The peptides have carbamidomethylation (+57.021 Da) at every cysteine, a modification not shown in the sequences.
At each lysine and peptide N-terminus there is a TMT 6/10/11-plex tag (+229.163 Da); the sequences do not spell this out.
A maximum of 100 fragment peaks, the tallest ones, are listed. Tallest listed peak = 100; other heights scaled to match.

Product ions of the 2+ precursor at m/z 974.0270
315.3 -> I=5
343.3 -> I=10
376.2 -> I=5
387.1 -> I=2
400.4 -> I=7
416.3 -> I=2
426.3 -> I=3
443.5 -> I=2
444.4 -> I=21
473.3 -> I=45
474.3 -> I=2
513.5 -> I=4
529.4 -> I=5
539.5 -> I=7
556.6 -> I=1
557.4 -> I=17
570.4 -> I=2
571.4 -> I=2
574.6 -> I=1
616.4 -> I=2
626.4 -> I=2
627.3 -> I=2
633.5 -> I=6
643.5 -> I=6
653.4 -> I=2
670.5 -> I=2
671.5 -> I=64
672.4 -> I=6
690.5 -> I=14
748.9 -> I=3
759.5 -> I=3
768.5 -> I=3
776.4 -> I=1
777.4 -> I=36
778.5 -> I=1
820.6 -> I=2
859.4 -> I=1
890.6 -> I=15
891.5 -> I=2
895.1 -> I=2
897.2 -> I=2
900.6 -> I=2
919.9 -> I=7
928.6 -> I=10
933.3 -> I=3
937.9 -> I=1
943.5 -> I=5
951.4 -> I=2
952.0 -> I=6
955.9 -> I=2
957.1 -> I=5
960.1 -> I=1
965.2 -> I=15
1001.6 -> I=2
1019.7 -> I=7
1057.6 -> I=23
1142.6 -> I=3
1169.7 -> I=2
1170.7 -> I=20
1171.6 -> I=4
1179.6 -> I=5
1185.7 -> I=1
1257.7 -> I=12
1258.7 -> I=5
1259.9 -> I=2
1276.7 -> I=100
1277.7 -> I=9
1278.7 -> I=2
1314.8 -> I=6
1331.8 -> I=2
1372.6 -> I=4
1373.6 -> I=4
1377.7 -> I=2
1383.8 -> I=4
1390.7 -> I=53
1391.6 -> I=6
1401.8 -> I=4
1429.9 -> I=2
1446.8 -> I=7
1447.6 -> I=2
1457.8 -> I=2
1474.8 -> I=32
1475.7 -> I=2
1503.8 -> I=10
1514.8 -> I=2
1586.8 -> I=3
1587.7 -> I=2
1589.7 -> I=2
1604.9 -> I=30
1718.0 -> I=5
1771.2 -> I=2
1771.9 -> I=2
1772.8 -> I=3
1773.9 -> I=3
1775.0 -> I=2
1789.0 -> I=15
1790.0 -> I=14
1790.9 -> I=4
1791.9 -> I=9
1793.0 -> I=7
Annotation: 1276.7 -> y9 | 671.5 -> b4 | 1390.7 -> y10 | 473.3 -> y2 | 777.4 -> y5 | 1474.8 -> b11 | 1604.9 -> y12 | 1057.6 -> b7 | 444.4 -> b2 | 1170.7 -> b8 | 557.4 -> b3 | 890.6 -> y6 | 965.2 -> prec-H2O^2+ | 690.5 -> y4 | 1257.7 -> b9 | 343.3 -> b1 | 928.6 -> b6 | 1503.8 -> y11 | 1277.7 -> y9 iso1 | 539.5 -> b3-H2O | 1446.8 -> a11 | 1019.7 -> y7 | 633.5 -> y3 | 643.5 -> a4 | 1391.6 -> y10 iso1 | 1314.8 -> b10 | 1179.6 -> y8 | 529.4 -> a3 | 315.3 -> a1 | 376.2 -> y1 | 1171.6 -> b8 iso1 | 426.3 -> b2-H2O | 1586.8 -> y12-H2O | 768.5 -> b5 | 759.5 -> y5-H2O | 416.3 -> a2 | 1475.7 -> b11 iso1 | 1457.8 -> b11-NH3 | 616.4 -> y3-NH3 | 474.3 -> y2 iso1 | 891.5 -> y6 iso1 | 1587.7 -> y12-H2O iso1 | 778.5 -> y5 iso1
Candidate peptides:
1. LTINPCEISGCPK: 0.99
Elemental formula: C78[13C]8H145N19[15N]2O25S2; Explained intensity: 77%; Backbone bonds with an ion: 12 of 12; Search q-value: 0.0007; Protein match: Proteasome activator complex subunit 4 (PSME4, Q14997); Location: 1222-1234; Precursor neutral mass: 1946.039 Da; Residues the ladder does not order: none

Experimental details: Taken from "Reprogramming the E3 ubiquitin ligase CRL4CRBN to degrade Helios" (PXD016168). The biological material was derived from Homo sapiens. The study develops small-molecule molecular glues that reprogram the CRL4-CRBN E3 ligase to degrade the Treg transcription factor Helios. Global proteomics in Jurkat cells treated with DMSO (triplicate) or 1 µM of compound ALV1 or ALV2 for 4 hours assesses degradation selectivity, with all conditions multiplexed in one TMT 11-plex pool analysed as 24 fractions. Sample conditions: run type: fraction series; strain: Jurkat; material: cells; health: T-cell acute lymphoblastic leukemia cell line; time: 4 hours; tmt channels: vehicle (DMSO) x3, ALV1 1 µM, ALV2 1 µM; fraction: 14. enzyme=trypsin. MS2 spectra: CID, acquired on Orbitrap Fusion Lumos. MS2 resolution: low (0.5 m/z tolerance).